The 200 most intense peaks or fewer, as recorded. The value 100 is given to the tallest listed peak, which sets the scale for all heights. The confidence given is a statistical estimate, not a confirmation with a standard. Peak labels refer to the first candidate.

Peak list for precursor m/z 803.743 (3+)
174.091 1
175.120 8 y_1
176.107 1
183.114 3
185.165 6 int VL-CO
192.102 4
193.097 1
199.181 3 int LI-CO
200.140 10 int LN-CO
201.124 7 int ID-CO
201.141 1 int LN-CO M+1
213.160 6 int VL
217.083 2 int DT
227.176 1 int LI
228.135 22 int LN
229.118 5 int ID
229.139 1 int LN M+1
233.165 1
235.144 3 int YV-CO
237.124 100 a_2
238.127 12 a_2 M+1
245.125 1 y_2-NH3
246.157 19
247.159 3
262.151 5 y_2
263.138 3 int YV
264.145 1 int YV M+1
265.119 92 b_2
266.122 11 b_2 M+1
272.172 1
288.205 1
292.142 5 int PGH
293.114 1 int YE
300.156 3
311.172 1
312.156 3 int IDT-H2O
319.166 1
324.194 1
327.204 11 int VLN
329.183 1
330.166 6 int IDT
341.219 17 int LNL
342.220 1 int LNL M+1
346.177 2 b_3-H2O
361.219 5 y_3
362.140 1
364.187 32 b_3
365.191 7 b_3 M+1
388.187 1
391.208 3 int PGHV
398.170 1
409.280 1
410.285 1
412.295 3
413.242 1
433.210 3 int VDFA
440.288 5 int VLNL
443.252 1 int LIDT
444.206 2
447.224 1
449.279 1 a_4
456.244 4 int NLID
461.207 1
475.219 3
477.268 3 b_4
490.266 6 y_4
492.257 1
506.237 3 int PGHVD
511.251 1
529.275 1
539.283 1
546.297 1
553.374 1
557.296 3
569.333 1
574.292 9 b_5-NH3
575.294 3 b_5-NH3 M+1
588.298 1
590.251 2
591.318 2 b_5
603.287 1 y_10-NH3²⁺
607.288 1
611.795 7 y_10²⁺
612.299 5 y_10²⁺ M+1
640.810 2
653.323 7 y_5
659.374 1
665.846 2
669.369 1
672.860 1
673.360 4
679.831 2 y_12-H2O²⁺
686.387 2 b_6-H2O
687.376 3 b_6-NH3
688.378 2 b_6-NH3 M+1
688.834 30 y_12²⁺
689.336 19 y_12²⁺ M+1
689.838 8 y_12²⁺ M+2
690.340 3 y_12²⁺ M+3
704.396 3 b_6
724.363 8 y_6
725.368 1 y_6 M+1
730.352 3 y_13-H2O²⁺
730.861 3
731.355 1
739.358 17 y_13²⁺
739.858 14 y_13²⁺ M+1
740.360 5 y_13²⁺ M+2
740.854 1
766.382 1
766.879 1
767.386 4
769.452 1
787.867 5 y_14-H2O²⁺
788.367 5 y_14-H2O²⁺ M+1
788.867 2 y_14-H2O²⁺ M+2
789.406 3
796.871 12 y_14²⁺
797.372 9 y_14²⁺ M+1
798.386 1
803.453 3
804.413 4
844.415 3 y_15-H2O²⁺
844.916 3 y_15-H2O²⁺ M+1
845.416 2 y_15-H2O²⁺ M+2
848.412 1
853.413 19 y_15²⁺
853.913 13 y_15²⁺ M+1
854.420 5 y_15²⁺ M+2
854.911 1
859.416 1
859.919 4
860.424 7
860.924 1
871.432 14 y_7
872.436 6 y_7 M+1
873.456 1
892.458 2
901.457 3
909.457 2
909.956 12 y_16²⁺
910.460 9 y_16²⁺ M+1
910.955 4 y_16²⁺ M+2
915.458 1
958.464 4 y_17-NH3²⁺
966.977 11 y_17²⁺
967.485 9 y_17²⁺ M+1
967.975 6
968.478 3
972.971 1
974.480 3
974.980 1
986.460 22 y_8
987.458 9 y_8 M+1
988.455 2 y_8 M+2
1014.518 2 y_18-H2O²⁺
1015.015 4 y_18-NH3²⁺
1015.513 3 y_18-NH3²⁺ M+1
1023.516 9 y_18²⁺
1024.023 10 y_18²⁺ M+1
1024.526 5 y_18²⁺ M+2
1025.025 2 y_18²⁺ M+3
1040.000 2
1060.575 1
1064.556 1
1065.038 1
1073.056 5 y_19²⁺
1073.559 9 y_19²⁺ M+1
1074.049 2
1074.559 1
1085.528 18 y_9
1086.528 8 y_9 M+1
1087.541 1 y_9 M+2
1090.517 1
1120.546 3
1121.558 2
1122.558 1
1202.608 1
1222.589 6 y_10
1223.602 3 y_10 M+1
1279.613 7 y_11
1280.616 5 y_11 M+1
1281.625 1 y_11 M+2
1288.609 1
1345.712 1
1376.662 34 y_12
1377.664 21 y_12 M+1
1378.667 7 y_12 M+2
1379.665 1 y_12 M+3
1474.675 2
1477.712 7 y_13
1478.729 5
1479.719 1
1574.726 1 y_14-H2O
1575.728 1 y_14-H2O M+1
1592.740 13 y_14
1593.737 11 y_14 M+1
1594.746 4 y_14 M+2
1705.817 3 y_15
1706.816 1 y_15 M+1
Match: TYVLNLIDTPGHVDFAYEVSR
Estimated confidence: almost certain, 99%
Other candidates: -
Modified residues: none
Cleavages seen: 19 of 20
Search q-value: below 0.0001
Measured neutral mass: 2408.207 Da
Residues the ladder does not order: T1-Y2

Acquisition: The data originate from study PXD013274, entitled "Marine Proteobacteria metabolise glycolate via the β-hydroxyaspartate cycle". Taxonomy: Paracoccus denitrificans PD1222. Recorded for this sample: strain: PD1222; material: cells; time: mid-exponential phase; extract: SDS lysate, tryptic peptides (SP3). The peptides come from proteins digested with trypsin. Measured on Q Exactive.